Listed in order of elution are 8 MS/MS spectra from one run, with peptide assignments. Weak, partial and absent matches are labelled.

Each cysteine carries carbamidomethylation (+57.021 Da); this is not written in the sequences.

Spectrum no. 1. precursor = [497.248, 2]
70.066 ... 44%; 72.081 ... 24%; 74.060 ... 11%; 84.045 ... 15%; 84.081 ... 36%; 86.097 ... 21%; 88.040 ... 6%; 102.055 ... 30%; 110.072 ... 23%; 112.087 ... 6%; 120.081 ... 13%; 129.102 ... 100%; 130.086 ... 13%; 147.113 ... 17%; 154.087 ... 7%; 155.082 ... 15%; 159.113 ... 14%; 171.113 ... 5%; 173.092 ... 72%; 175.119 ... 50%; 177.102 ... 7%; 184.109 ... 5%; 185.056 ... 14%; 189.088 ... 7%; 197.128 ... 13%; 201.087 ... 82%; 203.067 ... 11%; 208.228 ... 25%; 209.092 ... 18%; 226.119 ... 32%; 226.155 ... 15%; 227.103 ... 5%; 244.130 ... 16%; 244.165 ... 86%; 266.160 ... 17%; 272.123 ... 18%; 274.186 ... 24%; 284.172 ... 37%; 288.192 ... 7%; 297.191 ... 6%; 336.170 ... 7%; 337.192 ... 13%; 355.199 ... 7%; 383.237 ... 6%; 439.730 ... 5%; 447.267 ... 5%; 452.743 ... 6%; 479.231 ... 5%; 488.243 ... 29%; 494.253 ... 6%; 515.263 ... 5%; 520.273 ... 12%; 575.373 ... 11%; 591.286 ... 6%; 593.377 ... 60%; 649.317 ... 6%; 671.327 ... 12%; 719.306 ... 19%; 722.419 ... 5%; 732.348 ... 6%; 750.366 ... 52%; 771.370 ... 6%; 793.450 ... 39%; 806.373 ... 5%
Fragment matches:
y1: 147.113
y2: 244.165
y4: 520.273
y5: 649.317
y6: 750.366
y7++: 439.730
b2: 244.130
y1-H2O: 129.102
y1-NH3: 130.086
y2-H2O: 226.155
y3-H2O: 355.199
y6-H2O: 732.348
b2-H2O: 226.119
b2-NH3: 227.103
a1: 88.040
parent-H2O++: 488.243
imm. P: 70.066
imm. T: 74.060
imm. E-H2O: 84.045
imm. K-NH3: 84.081
imm. E: 102.055
imm. F: 120.081
Putative IDs:
1) DKTEFEPK | good, 95%
Probable co-eluting peptide: AEAEPLVHK [z=2] - b2 201.087, b3 272.123, y2 284.172, y3 383.237, y5 593.377, y6 722.419, y7 793.450

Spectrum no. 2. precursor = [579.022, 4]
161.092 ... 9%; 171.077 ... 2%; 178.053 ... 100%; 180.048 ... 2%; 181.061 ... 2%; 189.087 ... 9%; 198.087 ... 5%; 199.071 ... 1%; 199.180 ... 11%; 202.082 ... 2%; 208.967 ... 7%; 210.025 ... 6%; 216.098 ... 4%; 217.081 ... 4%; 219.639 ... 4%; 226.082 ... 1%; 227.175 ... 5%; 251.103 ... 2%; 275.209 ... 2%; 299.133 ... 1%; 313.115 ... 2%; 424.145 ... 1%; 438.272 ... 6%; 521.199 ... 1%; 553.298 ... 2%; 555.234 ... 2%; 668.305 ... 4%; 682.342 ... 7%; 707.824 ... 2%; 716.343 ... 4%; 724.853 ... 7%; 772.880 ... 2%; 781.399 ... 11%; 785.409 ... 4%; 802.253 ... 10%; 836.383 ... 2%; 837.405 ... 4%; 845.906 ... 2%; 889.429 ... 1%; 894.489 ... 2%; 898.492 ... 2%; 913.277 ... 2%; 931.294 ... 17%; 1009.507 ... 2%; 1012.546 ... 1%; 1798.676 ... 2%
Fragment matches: none
Putative IDs: no confident match

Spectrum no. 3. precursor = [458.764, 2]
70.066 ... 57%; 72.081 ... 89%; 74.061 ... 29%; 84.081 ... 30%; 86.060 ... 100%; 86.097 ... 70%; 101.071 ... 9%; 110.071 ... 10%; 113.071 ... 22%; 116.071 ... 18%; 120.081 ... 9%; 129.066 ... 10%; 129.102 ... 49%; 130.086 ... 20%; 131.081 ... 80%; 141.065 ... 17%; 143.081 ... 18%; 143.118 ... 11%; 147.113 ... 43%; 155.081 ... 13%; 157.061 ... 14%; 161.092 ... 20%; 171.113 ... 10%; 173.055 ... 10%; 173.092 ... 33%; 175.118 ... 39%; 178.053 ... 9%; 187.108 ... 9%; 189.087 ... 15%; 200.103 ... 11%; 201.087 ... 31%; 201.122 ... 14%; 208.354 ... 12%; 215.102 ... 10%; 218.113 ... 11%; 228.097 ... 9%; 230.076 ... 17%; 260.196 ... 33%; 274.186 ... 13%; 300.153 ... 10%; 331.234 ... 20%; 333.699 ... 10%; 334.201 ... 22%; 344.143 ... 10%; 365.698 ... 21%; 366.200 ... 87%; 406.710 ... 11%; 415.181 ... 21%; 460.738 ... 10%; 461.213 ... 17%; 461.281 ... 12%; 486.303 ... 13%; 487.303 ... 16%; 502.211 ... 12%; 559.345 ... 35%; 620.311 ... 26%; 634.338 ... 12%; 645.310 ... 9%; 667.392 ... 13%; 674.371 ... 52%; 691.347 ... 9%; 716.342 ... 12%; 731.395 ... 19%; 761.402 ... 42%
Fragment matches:
y1: 147.113
y2: 260.196
b2: 201.087
b3: 300.153
y1-H2O: 129.102
y1-NH3: 130.086
a2: 173.092
imm. V: 72.081
imm. K-NH3: 84.081
imm. L/I: 86.097
Putative IDs:
1) EAVRGGSLK | tentative, 60%

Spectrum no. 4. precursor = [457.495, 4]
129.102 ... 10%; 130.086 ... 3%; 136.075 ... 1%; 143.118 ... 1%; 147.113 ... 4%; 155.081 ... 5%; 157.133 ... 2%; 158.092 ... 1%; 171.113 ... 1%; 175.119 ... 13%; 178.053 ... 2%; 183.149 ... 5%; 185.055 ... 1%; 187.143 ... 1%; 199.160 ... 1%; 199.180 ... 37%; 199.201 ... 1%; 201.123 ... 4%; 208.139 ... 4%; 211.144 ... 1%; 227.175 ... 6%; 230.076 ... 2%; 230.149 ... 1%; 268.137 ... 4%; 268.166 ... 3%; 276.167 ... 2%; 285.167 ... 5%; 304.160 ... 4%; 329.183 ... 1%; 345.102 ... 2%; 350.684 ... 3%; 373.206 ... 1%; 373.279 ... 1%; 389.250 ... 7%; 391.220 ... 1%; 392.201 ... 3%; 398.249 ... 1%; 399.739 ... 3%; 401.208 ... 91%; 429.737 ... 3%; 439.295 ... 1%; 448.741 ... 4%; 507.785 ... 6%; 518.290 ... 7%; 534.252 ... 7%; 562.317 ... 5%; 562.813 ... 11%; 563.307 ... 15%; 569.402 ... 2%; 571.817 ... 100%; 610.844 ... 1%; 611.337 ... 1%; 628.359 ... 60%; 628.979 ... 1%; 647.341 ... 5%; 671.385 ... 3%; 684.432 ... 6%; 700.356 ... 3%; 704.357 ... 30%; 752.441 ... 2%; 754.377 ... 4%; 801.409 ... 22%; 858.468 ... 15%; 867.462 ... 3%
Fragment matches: none
Putative IDs: no peptide assigned
A peptide near this m/z would explain some peaks: IPGLTEER [z=2] - y1 175.119, b2 211.144, b3 268.166, y2 304.160, y4 534.252, b6 611.337, y6 704.357, y7 801.409

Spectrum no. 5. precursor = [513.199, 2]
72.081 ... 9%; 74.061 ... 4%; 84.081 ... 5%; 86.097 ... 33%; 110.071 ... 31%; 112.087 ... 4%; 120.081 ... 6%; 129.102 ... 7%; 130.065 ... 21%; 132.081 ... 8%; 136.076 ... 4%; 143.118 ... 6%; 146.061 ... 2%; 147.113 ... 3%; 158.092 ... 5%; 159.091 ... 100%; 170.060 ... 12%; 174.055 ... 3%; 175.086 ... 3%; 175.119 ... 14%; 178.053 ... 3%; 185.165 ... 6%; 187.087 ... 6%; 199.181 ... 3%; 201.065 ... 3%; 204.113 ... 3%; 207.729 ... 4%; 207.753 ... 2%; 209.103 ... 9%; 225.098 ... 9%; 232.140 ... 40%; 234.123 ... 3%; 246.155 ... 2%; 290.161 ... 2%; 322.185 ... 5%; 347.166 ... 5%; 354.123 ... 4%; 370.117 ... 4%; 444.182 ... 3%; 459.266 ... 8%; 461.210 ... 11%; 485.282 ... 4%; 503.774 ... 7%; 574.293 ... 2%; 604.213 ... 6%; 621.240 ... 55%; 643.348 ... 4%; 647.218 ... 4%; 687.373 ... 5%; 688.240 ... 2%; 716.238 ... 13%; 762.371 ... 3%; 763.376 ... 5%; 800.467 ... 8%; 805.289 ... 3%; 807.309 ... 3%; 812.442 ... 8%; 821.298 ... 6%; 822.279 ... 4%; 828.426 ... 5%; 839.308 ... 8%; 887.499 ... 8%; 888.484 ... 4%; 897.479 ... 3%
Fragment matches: none
Putative IDs: unidentified
A peptide near this m/z would explain some peaks: HSLIDGINR [z=2] - y1 175.119, b2 225.098, y4 459.266, y5 574.293, y6 687.373, y7 800.467, y8 887.499

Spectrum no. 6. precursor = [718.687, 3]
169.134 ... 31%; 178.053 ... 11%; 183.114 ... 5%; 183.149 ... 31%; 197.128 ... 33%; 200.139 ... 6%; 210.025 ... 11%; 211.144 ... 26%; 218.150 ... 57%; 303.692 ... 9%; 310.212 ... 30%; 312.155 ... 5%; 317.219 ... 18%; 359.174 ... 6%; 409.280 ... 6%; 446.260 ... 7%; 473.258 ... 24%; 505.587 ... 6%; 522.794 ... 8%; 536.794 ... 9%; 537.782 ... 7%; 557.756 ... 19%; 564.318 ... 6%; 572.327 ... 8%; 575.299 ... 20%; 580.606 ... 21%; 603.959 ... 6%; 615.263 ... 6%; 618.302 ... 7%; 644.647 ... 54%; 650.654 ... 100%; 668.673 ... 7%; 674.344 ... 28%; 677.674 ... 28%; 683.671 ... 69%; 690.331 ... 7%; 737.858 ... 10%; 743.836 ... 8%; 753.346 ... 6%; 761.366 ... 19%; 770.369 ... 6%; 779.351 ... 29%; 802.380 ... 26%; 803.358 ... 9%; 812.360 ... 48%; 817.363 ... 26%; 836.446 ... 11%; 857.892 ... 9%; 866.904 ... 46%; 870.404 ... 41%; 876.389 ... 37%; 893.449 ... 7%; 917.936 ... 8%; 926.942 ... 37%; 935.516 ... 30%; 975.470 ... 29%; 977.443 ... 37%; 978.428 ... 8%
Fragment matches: none
Putative IDs: unknown

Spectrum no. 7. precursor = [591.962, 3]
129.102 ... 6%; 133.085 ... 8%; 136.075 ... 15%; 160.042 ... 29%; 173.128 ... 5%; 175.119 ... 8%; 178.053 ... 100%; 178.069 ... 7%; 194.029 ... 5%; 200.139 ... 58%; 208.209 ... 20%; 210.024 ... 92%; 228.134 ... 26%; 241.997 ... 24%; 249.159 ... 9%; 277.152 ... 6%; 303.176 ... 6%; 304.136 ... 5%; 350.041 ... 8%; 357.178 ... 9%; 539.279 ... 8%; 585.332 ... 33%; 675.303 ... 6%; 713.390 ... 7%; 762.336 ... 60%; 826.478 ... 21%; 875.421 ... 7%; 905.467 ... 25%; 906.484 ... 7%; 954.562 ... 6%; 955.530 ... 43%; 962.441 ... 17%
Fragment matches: none
Putative IDs: not identified

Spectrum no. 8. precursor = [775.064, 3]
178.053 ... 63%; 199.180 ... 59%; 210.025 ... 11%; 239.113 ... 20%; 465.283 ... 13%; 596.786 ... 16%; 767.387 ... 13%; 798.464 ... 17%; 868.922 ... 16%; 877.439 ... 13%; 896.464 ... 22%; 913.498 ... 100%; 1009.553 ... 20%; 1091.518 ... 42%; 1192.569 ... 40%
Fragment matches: none
Putative IDs: no confident match

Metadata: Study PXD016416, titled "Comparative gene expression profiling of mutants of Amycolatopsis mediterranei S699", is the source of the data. Biological source: Amycolatopsis mediterranei S699. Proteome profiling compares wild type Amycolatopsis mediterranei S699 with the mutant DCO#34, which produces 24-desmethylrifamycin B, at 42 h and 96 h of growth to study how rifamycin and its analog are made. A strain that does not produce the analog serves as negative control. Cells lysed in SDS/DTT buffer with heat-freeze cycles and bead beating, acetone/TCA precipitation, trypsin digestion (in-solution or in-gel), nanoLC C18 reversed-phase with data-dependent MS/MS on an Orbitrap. The sample: material: cells. enzyme=trypsin. Recorded on Q Exactive.